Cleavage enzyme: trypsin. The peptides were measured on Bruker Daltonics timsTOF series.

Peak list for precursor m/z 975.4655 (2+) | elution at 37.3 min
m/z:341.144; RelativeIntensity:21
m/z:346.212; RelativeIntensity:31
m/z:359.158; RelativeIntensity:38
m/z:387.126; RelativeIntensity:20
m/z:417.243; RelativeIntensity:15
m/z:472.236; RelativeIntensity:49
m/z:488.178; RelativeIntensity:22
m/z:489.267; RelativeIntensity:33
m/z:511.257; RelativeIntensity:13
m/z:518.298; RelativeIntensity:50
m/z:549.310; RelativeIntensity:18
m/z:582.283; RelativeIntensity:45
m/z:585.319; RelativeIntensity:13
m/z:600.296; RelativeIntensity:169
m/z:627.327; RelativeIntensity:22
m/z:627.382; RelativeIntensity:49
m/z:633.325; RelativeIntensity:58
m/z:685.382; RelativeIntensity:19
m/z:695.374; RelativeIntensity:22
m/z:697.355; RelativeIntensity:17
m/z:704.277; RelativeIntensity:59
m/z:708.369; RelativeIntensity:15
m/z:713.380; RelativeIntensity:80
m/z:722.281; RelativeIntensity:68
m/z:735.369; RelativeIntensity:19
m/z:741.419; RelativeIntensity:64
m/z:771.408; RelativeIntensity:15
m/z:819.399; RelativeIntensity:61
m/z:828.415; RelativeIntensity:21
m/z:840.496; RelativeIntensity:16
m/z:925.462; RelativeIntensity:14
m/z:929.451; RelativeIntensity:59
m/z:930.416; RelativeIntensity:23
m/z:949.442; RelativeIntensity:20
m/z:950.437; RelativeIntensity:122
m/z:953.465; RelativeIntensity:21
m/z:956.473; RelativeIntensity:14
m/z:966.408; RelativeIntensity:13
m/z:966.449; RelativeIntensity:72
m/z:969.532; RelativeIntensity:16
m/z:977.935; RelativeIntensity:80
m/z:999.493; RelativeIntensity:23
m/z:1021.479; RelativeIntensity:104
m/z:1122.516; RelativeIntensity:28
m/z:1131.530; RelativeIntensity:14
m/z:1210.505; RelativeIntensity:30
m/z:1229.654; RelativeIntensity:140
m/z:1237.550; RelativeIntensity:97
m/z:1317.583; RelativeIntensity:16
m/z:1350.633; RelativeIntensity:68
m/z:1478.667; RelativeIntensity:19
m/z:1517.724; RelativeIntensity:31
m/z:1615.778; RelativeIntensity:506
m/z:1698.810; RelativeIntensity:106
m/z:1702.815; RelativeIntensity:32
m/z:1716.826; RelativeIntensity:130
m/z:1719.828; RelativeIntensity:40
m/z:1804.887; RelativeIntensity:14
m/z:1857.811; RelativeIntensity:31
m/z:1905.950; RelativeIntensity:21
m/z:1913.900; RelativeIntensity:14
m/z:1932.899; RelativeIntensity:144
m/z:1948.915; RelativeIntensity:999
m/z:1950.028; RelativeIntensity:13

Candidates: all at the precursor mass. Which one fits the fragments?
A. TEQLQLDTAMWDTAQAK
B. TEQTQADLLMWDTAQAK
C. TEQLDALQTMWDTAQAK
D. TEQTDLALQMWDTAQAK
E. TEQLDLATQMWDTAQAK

Option A. Count of matched b and y ions: 19 for A, 9 for B, 11 for C, 9 for D and 11 for E.

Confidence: 0.99
What each peak is: y3 at 346.212 | y4 at 417.243 | y5 at 518.298 | y6 at 633.325 | y7 at 819.399 | y8 at 950.437 | y9 at 1021.479 | y10 at 1122.516 | y11 at 1237.550 | y12 at 1350.633 | y13 at 1478.667 | y15 at 1719.828 | b3 at 359.158 | b4 at 472.236 | b5 at 600.296 | b6 at 713.380 | b7 at 828.415 | b8 at 929.451 | b10 at 1131.530 | y15-NH3 at 1702.815 | b3-H2O at 341.144 | b5-H2O at 582.283 | b6-H2O at 695.374 | a6 at 685.382 | parent-H2O(2+) at 966.449